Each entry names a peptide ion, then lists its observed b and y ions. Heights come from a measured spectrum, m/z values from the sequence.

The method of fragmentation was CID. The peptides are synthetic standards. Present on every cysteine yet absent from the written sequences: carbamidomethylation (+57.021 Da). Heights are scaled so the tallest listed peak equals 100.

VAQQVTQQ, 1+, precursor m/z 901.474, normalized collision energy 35
299.171 2 b3
376.183 3 y3
427.230 16 b4
475.251 10 y4
526.298 60 b5
603.310 13 y5
627.346 29 b6
731.368 18 y6
755.405 100 b7
802.405 2 y7

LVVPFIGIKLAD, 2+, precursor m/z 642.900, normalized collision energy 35
213.160 16 b2
312.228 15 b3
446.261 13 y4
484.321 3 b9(2+)
487.289 46 y9(2+)
536.824 46 y10(2+)
540.863 5 b10(2+)
556.349 5 b5
559.345 3 y5
576.381 27 b11(2+)
586.358 6 y11(2+)
616.366 19 y6
669.433 9 b6
726.455 3 b7
729.451 9 y7
839.539 12 b8
876.519 2 y8
967.634 3 b9
973.572 100 y9
1072.640 11 y10
1080.718 4 b10

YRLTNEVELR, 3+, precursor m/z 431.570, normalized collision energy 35
175.119 3 y1
209.126 1 y3(2+)
258.661 13 y4(2+)
288.203 11 y2
320.172 2 b2
323.182 2 y5(2+)
324.677 5 b5(2+)
380.203 5 y6(2+)
389.198 36 b6(2+)
417.246 100 y3
438.732 16 b7(2+)
487.269 1 y8(2+)
503.254 6 b8(2+)
516.314 36 y4
534.303 6 b4
559.796 1 b9(2+)
645.357 6 y5
648.346 5 b5
759.400 1 y6
777.389 17 b6

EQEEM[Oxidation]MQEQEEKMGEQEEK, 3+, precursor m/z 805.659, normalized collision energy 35
258.108 5 b2
276.155 4 y2
360.164 1 y6(2+)
387.151 5 b3
405.198 4 y3
425.684 3 y7(2+)
489.732 8 y8(2+)
516.194 10 b4
533.257 15 y4
554.253 10 y9(2+)
618.774 13 y10(2+)
662.299 6 y5
663.229 6 b5
682.804 14 y11(2+)
719.321 27 y6
747.325 25 y12(2+)
783.308 20 b12(2+)
794.270 60 b6
811.354 8 y13(2+)
850.361 8 y7
876.874 21 y14(2+)
877.339 21 b14(2+)
941.861 10 b15(2+)
950.392 100 y15(2+)
978.456 9 y8
1005.890 14 b16(2+)
1014.913 63 y16(2+)
1051.371 1 b8
1070.411 11 b17(2+)
1079.435 69 y17(2+)
1107.499 4 y9

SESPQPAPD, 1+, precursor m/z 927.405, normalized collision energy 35
302.135 1 y3
399.187 46 y4
527.246 2 y5
529.225 16 b5
624.299 61 y6
626.278 3 b6
697.315 100 b7
711.331 35 y7
794.368 4 b8

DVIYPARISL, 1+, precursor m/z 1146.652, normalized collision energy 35
488.319 1 y4
491.250 1 b4
656.409 8 y6
659.340 3 b6
819.472 3 y7
932.556 4 y8
1031.625 100 y9

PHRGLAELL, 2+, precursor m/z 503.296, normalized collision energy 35
235.119 2 b2
245.186 5 y2
316.685 3 b6(2+)
381.206 31 b7(2+)
391.220 2 b3
437.748 100 b8(2+)
454.769 7 y8(2+)
561.326 5 b5
632.363 6 b6
761.405 14 b7
771.472 5 y7
874.489 4 b8
908.531 1 y8

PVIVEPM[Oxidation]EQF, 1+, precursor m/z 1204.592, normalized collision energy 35
538.324 6 b5
570.223 2 y4
667.276 100 y5
782.412 3 b7
796.318 9 y6
895.387 6 y7
911.454 13 b8
1008.471 6 y8
1039.513 33 b9

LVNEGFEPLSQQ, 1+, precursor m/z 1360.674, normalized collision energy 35
572.304 100 y5
660.335 2 b6
701.346 13 y6
789.378 11 b7
848.415 3 y7
886.430 3 b8
905.436 11 y8
999.515 28 b9
1034.479 10 y9
1086.547 25 b10
1148.522 38 y10
1214.605 68 b11

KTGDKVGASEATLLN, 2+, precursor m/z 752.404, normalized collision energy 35
246.145 2 y2
359.229 1 y3
402.198 5 b4
460.277 1 y4
487.251 2 b10(2+)
522.770 2 b11(2+)
530.293 4 b5
531.314 2 y5
573.293 7 b12(2+)
629.362 44 b6
637.833 4 y13(2+)
660.356 2 y6
686.383 100 b7
688.357 5 y14(2+)
757.420 3 b8
818.425 6 y8
844.452 4 b9
875.447 2 y9
973.495 6 b10
974.515 4 y10
1044.532 7 b11
1102.610 5 y11
1145.580 5 b12
1258.664 8 b13
1274.659 2 y13
1375.706 2 y14

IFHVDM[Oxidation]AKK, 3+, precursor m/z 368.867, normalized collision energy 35
147.113 4 y1
247.144 5 y4(2+)
261.160 13 b2
275.208 2 y2
304.657 3 y5(2+)
306.661 5 b5(2+)
346.245 7 y3
354.191 35 y6(2+)
398.219 8 b3
422.721 100 y7(2+)
479.744 6 b8(2+)
493.280 2 y4
496.255 64 y8(2+)
497.287 27 b4
608.307 3 y5
612.314 3 b5
707.376 1 y6

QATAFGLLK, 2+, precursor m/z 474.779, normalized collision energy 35
147.113 8 y1
200.103 7 b2
215.655 2 y4(2+)
260.197 21 y2
301.151 2 b3
372.188 1 b4
373.281 5 y3
375.231 27 y7(2+)
410.750 2 y8(2+)
430.302 100 y4
577.371 74 y5
648.408 22 y6
689.362 2 b7
749.456 26 y7
802.446 2 b8
820.493 3 y8

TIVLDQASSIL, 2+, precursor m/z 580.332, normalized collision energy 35
215.139 35 b2
245.186 18 y2
314.207 24 b3
332.218 18 y3
419.250 35 y4
427.292 35 b4
490.287 53 y5
542.318 53 b5
618.346 29 y6
670.377 47 b6
733.373 41 y7
741.414 53 b7
828.446 47 b8
846.457 35 y8
915.478 65 b9
945.525 35 y9
1028.562 100 b10

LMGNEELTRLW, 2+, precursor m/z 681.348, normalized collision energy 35
205.097 20 y1
245.132 15 b2
302.153 5 b3
318.181 46 y2
416.196 9 b4
473.753 2 y7(2+)
474.282 68 y3
522.761 97 b9(2+)
530.775 3 y8(2+)
545.239 14 b5
559.285 10 y9(2+)
575.330 86 y4
579.303 100 b10(2+)
624.806 20 y10(2+)
674.281 4 b6
688.414 46 y5
787.365 13 b7
817.457 63 y6
888.413 10 b8
946.499 26 y7
1044.514 85 b9
1060.542 11 y8
1117.564 96 y9
1157.598 65 b10
1248.604 3 y10